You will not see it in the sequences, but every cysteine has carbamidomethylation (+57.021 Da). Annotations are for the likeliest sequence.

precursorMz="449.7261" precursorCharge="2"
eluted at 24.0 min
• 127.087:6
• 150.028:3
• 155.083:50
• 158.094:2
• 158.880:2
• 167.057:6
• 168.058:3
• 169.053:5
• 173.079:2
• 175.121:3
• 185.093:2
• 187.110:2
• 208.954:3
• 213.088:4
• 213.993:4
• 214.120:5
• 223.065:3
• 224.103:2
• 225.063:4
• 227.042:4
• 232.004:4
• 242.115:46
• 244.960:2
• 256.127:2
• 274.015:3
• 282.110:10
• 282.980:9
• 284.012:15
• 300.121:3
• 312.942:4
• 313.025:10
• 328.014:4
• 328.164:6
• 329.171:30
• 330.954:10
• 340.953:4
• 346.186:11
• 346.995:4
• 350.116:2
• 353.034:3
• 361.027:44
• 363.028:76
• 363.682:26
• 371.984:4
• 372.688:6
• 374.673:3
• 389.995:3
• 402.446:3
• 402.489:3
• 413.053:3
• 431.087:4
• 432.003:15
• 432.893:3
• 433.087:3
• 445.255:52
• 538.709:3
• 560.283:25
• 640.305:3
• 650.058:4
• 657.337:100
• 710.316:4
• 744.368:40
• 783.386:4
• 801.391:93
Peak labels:
  657.337 y6
  801.391 y8
  445.255 y4
  155.083 b2
  242.115 b3
  744.368 y7
  329.171 y6^2
  363.682 y7-H2O^2
  560.283 y5
  346.186 y3
  282.110 int SPD-H2O
  127.087 a2
  372.688 y7^2
  214.120 a3
  213.088 int PD
  783.386 y8-H2O
  300.121 int SPD
  175.121 y1
  640.305 y6-NH3
  224.103 b3-H2O
  185.093 int SP
  158.094 y1-NH3
Candidate: PGSPDVNGR (99%)
PTMs: none
Calculated mass: 897.4304 Da
Precursor mass error: +8.0 ppm
Matched intensity: 64%
Protein match: ARF GTPase-activating protein GIT1 (GIT1, Q9Y2X7)
Species: Homo sapiens
Neutral mass: 897.438 Da
Residues whose order the peaks leave open: N7-G8

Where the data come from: This sample is of Homo sapiens origin. For these spectra the fragmentation method was HCD.